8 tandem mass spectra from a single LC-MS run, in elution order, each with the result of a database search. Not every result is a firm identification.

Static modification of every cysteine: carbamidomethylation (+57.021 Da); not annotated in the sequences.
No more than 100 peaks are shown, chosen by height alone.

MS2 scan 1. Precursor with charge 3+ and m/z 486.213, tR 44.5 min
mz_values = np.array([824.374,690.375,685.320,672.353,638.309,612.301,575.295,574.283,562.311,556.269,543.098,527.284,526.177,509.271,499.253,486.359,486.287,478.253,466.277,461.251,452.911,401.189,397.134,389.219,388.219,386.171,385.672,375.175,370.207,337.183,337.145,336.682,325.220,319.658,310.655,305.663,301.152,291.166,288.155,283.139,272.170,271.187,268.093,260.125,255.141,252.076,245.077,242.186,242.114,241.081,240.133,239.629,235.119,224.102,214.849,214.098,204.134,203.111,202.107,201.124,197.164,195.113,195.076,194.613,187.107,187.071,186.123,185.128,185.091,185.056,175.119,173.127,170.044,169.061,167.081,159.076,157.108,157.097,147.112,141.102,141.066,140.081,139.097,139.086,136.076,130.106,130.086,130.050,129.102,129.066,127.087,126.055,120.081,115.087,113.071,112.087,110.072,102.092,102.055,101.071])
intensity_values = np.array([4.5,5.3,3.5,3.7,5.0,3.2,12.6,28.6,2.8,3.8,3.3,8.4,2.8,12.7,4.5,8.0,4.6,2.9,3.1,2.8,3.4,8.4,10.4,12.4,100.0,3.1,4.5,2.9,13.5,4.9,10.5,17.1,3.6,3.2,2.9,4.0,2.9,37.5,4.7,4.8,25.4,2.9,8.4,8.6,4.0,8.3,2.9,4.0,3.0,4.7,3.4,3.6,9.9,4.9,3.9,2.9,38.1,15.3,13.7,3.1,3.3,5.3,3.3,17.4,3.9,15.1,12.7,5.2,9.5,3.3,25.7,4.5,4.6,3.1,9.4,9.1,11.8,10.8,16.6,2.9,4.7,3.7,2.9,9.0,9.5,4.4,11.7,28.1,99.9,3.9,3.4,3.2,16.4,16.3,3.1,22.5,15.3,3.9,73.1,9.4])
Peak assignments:
147.112  y1
204.134  y2
291.166  y3
388.219  y4
194.613  y4(2+)
574.283  y6
242.186  b2
129.102  y1-18
130.086  y1-17
186.123  y2-18
187.107  y2-17
370.207  y4-18
499.253  y5-18
556.269  y6-18
685.320  y7-18
325.220  b3-18
527.284  b5-98
224.102  int. PSG-18
242.114  int. PSG
102.055  imm(E)
130.106  y1-18+i
195.113  y4(2+)+i
389.219  y4+i
First choice: KLTS[+79.9663]DEEGEPSGK 60%; alternatively KLT[+79.9663]SDEEGEPSGK 35%

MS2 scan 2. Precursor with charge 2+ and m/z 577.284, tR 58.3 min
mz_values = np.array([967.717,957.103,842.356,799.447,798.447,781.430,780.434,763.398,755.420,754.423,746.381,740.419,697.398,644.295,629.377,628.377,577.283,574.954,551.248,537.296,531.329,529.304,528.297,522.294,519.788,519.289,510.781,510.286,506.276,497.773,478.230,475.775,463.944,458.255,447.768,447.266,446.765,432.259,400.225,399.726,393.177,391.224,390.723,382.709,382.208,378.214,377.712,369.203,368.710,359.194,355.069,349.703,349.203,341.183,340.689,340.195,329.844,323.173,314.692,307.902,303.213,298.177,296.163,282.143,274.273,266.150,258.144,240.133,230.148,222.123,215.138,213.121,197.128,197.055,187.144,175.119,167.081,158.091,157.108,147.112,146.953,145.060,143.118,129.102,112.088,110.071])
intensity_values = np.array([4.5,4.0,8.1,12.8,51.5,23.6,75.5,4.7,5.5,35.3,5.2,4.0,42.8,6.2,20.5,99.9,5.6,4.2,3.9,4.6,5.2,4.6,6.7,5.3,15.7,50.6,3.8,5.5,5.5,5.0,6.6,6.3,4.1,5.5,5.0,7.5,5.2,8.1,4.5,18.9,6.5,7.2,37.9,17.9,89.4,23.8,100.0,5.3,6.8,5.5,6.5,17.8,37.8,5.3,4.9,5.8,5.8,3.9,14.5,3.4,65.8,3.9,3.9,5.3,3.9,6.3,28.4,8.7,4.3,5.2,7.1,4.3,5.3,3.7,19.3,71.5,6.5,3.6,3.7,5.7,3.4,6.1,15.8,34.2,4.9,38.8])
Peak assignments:
175.119  y1
303.213  y2
432.259  y3
531.329  y4
628.377  y5
314.692  y5(2+)
145.060  b2
258.144  b3
359.194  b4
157.108  y1-18
158.091  y1-17
697.398  y6-98
349.203  y6-98(2+)
798.447  y7-98
399.726  y7-98(2+)
240.133  b3-18
341.183  b4-18
230.148  a3
528.297  prec-98(2+)
577.283  prec(2+)
112.088  imm(R-17)
349.703  y6-98(2+)+i
400.225  y7-98(2+)+i
629.377  y5+i
799.447  y7-98+i
First choice: SGITS[+79.9663]PVEKR 99%

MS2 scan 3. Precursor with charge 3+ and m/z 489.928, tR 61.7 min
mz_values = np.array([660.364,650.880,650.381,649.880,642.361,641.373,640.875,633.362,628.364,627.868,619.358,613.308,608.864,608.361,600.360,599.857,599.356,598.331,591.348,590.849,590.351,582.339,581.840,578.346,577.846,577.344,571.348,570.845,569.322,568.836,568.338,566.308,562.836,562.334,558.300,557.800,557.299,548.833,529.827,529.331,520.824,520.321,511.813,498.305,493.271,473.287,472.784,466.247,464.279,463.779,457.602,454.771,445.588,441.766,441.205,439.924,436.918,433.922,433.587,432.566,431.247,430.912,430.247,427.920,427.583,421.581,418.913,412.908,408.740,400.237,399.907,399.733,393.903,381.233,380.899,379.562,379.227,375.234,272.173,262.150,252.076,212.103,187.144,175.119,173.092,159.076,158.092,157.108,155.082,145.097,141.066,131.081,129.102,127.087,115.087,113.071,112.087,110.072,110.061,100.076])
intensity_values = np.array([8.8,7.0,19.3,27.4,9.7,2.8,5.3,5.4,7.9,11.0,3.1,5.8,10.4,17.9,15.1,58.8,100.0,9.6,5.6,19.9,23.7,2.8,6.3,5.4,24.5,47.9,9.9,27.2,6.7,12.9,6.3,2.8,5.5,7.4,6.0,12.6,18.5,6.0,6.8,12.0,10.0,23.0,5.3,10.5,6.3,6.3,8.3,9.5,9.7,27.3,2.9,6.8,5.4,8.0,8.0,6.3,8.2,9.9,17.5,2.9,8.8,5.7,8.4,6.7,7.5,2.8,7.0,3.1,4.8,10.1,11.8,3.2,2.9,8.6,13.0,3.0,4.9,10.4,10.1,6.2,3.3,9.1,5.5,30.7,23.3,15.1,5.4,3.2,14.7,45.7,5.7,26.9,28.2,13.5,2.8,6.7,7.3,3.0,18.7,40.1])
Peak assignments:
175.119  y1
262.150  y2
375.234  y3
432.566  y11(3+)
466.247  y12(3+)
173.092  b2
157.108  y1-18
158.092  y1-17
642.361  y6-98
399.733  y7-98(2+)
463.779  y8-98(2+)
520.321  y9-98(2+)
570.845  y10-98(2+)
599.356  y11-98(2+)
649.880  y12-98(2+)
155.082  b2-18
212.103  b3-18
454.771  b9-98(2+)
145.097  a2
112.087  imm(R-17)
464.279  y8-98(2+)+i
520.824  y9-98(2+)+i
571.348  y10-98(2+)+i
599.857  y11-98(2+)+i
600.360  y11-98(2+)+2i
650.381  y12-98(2+)+i
650.880  y12-98(2+)+2i
First choice: ATGTLKRPT[+79.9663]SLSR 65%; alternatively ATGT[+79.9663]LKRPTSLSR 30%

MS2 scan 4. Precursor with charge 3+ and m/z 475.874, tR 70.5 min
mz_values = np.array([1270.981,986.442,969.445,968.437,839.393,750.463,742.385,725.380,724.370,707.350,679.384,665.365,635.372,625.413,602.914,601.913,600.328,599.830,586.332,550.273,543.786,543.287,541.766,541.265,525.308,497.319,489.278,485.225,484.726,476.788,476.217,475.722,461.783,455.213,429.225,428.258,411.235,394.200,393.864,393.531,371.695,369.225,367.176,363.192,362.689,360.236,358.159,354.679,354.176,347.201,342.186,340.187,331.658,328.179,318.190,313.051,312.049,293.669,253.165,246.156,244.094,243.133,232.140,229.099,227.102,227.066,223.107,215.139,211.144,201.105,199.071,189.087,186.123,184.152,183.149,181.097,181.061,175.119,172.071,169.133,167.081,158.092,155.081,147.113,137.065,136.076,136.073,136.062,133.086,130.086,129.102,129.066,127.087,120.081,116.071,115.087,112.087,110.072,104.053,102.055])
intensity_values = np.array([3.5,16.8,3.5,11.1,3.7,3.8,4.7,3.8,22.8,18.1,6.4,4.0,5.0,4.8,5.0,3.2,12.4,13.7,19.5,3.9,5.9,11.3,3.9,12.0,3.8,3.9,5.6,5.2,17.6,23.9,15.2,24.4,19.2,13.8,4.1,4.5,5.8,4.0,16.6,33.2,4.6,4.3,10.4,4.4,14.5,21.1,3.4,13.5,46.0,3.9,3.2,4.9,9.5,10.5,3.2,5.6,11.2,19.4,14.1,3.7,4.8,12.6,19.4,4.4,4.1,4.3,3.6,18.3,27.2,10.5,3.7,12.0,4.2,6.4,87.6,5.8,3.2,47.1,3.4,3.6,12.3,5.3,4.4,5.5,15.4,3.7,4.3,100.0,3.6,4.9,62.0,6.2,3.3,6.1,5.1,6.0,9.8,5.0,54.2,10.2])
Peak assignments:
175.119  y1
232.140  y2
360.236  y3
489.278  y4
586.332  y5
293.669  y5(2+)
229.099  b2
342.186  b3
158.092  y1-17
328.179  y6-98(2+)
742.385  y7-98
371.695  y7-98(2+)
550.273  y10-98(2+)
201.105  a2
340.187  int. PIE
358.159  int. IED
455.213  int. PIED
102.055  imm(E)
104.053  imm(M)
112.087  imm(R-17)
First choice: MPIEDSS[+79.9663]PEKGR 95%

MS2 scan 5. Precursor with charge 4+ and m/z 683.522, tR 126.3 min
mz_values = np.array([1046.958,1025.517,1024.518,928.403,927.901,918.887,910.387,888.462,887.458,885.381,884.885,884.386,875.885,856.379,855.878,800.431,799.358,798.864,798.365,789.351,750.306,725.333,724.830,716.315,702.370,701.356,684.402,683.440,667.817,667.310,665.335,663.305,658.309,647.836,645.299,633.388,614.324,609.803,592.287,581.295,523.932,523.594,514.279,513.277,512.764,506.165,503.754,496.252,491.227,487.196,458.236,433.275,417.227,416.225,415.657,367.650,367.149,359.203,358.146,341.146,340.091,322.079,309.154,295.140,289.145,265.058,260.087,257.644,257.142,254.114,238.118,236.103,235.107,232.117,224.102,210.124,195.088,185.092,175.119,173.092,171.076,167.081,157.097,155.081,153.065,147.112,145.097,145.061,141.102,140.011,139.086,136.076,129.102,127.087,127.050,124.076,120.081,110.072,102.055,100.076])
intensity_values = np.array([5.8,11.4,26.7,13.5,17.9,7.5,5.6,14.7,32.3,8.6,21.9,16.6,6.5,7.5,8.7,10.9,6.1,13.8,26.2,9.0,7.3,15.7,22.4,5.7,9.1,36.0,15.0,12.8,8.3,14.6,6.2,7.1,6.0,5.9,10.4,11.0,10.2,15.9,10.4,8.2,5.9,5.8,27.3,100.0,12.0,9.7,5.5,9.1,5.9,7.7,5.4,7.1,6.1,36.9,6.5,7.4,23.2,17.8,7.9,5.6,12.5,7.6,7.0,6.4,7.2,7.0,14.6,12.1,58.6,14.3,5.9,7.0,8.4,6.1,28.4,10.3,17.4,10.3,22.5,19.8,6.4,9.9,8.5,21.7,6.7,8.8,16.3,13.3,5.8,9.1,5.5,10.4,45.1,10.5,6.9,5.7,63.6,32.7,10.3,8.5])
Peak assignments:
175.119  y1
359.203  y3
416.225  y4
513.277  y5
257.142  y5(2+)
614.324  y6
701.356  y7
800.431  y8
887.458  y9
1024.518  y10
512.764  y10(2+)
581.295  y11(2+)
609.803  y12(2+)
667.310  y13(2+)
724.830  y14(2+)
798.365  y15(2+)
855.878  y16(2+)
884.386  y17(2+)
927.901  y18(2+)
173.092  b2
340.091  b3
496.252  y5-17
503.754  y10-18(2+)
658.309  y13-18(2+)
716.315  y14-17(2+)
789.351  y15-18(2+)
918.887  y18-18(2+)
155.081  b2-18
322.079  b3-18
506.165  b5-98
145.097  a2
127.050  int. SG-18
145.061  int. SG
157.097  int. PS-28
167.081  int. PS-18
185.092  int. PS
195.088  int. GH
260.087  int. SGD
265.058  int. S[+79.9663]P
110.072  imm(H)
120.081  imm(F)
257.644  y5(2+)+i
417.227  y4+i
514.279  y5+i
667.817  y13(2+)+i
725.333  y14(2+)+i
798.864  y15(2+)+i
856.379  y16(2+)+i
884.885  y17(2+)+i
885.381  y17(2+)+2i
888.462  y9+i
928.403  y18(2+)+i
1025.517  y10+i
First choice: ATS[+79.9663]PS[+79.9663]SSVSGDFDDGHHSVSTPGPSR 35%; alternatively ATS[+79.9663]PSSS[+79.9663]VSGDFDDGHHSVSTPGPSR 25%; alternatively ATS[+79.9663]PSS[+79.9663]SVSGDFDDGHHSVSTPGPSR 25%; alternatively another sequence or form 15%

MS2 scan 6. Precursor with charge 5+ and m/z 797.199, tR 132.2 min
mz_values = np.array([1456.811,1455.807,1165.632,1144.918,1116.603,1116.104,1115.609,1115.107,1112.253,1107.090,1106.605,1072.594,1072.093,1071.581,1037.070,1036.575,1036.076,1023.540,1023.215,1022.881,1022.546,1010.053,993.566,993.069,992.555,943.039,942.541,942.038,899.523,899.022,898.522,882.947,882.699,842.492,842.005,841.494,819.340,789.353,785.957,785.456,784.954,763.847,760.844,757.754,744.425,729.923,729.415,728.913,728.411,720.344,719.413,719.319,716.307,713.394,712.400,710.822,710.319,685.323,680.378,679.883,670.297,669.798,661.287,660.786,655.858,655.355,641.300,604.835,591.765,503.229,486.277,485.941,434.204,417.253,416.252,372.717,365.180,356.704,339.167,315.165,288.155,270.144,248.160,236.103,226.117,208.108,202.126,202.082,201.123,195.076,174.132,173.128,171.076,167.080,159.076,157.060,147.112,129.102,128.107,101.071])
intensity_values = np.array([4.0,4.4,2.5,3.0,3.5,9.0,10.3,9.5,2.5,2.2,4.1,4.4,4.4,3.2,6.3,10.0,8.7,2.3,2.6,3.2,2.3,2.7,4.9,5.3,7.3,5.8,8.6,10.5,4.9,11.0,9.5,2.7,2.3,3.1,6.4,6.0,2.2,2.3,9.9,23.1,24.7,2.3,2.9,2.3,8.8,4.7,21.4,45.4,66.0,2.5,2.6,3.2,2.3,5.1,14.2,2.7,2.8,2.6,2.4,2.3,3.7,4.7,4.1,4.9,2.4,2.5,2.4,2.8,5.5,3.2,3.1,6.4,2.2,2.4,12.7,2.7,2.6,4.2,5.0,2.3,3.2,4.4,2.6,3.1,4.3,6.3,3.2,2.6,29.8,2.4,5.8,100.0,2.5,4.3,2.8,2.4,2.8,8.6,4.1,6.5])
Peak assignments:
147.112  y1
248.160  y2
416.252  y4
712.400  y8
356.704  y8(2+)
679.883  y13(2+)
1455.807  y14
728.411  y14(2+)
485.941  y14(3+)
784.954  y15(2+)
841.494  y16(2+)
898.522  y17(2+)
942.038  y18(2+)
992.555  y19(2+)
1036.076  y20(2+)
1071.581  y21(2+)
1115.107  y22(2+)
1022.546  y31(3+)
201.123  b2
288.155  b3
129.102  y1-18
719.413  y14-18(2+)
1106.605  y22-17(2+)
270.144  b3-18
819.340  b8-98
173.128  a2
159.076  int. SA
202.082  int. SN
226.117  int. PAG
315.165  int. SNI
716.307  int. PPTS[+79.9663]PR
744.425  int. PPRHQK
101.071  imm(Q)
174.132  a2+i
202.126  b2+i
417.253  y4+i
486.277  y14(3+)+i
680.378  y13(2+)+i
728.913  y14(2+)+i
729.415  y14(2+)+2i
729.923  y14(2+)+3i
785.456  y15(2+)+i
785.957  y15(2+)+2i
899.022  y17(2+)+i
899.523  y17(2+)+2i
942.541  y18(2+)+i
943.039  y18(2+)+2i
1022.881  y31(3+)+i
1023.215  y31(3+)+2i
1036.575  y20(2+)+i
1037.070  y20(2+)+2i
1115.609  y22(2+)+i
1116.104  y22(2+)+2i
1116.603  y22(2+)+3i
1456.811  y14+i
First choice: TVSS[+79.9663]PPTS[+79.9663]PRPGSAATVSASTSNIIPPRHQKPAGAPATK 45%; alternatively TVSS[+79.9663]PPTSPRPGS[+79.9663]AATVSASTSNIIPPRHQKPAGAPATK 10%; alternatively TVSSPPTS[+79.9663]PRPGS[+79.9663]AATVSASTSNIIPPRHQKPAGAPATK 10%; alternatively TVSS[+79.9663]PPT[+79.9663]SPRPGSAATVSASTSNIIPPRHQKPAGAPATK 5%; alternatively another sequence or form 30%

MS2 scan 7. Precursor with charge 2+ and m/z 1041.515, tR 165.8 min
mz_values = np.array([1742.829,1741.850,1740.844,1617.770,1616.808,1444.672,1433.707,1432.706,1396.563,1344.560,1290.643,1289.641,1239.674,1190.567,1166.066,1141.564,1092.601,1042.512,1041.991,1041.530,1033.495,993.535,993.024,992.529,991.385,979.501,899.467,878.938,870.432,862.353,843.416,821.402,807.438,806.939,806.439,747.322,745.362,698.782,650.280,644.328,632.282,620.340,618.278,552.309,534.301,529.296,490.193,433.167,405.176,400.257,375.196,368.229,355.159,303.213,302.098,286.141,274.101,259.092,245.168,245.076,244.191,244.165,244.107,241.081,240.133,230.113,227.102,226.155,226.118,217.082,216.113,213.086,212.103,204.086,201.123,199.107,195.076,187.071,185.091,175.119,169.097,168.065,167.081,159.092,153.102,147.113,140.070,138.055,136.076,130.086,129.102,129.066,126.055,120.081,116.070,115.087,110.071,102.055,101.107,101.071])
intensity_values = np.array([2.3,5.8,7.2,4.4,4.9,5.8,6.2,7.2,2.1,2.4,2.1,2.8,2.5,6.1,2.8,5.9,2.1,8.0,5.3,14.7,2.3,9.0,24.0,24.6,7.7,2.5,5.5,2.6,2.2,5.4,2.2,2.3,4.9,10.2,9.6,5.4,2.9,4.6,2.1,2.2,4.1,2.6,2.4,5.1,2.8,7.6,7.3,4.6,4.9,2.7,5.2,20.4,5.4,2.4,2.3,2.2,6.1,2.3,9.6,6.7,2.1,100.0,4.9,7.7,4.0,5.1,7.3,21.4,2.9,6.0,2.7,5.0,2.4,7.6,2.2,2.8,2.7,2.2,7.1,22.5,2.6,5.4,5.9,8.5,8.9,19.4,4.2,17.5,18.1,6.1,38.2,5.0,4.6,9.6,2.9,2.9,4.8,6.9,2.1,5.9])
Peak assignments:
147.113  y1
244.165  y2
400.257  y4
529.296  y5
644.328  y6
745.362  y7
1432.706  y14
1616.808  y16
650.280  b6
1190.567  b12
129.102  y1-18
130.086  y1-17
226.155  y2-18
843.416  y17-98(2+)
878.938  y18-98(2+)
368.229  b4-98
552.309  b6-98
632.282  b6-18
979.501  b11-98
1092.601  b12-98
1239.674  b13-98
620.340  b13-98(2+)
821.402  b17-98(2+)
1740.844  b18-98
101.107  a1
992.529  prec-98(2+)
302.098  int. DEG
102.055  imm(E)
120.081  imm(F)
245.168  y2+i
993.024  prec-98(2+)+i
993.535  prec-98(2+)+2i
1433.707  y14+i
1741.850  b18-98+i
First choice: KVAS[+79.9663]PSPSGSVLFTDEGVPK 98%

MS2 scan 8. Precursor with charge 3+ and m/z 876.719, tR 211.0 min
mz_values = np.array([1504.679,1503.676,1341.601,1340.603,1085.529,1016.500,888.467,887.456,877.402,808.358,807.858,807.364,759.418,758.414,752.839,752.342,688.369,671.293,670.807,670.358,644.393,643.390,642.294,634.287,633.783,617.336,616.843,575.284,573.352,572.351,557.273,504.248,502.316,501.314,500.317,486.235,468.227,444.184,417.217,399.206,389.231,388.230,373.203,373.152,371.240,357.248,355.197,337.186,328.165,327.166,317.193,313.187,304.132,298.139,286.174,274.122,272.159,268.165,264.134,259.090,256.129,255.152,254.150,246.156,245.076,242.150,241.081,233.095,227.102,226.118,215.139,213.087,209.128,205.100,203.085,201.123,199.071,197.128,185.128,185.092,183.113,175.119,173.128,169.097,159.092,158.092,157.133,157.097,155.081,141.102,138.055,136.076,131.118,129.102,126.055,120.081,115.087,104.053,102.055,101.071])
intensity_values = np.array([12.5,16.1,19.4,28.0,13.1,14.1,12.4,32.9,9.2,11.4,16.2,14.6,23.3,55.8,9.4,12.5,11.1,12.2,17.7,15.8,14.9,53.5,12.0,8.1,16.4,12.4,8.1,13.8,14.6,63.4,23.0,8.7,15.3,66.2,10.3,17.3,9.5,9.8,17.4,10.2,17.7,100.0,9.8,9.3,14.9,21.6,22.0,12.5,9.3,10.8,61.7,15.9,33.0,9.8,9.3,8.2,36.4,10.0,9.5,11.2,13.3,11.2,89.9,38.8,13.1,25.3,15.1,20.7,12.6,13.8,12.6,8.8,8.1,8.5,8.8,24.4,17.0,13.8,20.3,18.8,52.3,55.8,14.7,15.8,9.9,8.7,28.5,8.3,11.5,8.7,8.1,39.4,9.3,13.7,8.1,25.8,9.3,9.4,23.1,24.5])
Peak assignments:
175.119  y1
246.156  y2
317.193  y3
388.230  y4
501.314  y5
572.351  y6
643.390  y7
758.414  y8
887.456  y9
1016.500  y10
201.123  b2
272.159  b3
617.336  b6
688.369  b7
158.092  y1-17
1085.529  y11-98
183.113  b2-18
254.150  b3-18
670.358  b7-18
173.128  a2
157.133  int. AI-28
185.128  int. AI
197.128  int. IT-18
203.085  int. MA
205.100  int. TM-28
215.139  int. IT
233.095  int. TM
241.081  int. EE-18
242.150  int. LQ
245.076  int. ED
259.090  int. EE
268.165  int. AIT-18
286.174  int. AIT
304.132  int. TMA
313.187  int. ALQ
417.217  int. AITM
101.071  imm(Q)
102.055  imm(E)
104.053  imm(M)
136.076  imm(Y)
255.152  b3-18+i
389.231  y4+i
502.316  y5+i
573.352  y6+i
644.393  y7+i
759.418  y8+i
888.467  y9+i
First choice: LSAITMALQYGS[+79.9663]ES[+79.9663]EEDAALAAAR 85%; alternatively LSAITMALQY[+79.9663]GSES[+79.9663]EEDAALAAAR 15%

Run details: Derived from Homo sapiens. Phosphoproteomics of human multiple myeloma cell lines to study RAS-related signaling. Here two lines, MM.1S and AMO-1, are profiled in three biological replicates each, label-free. Sample details: health: multiple myeloma; strain: AMO-1; extract: phosphopeptide enrichment (Fe3+-IMAC). Protein digestion was performed with trypsin. Peptides were fragmented with HCD and the spectra were recorded on Q Exactive Plus.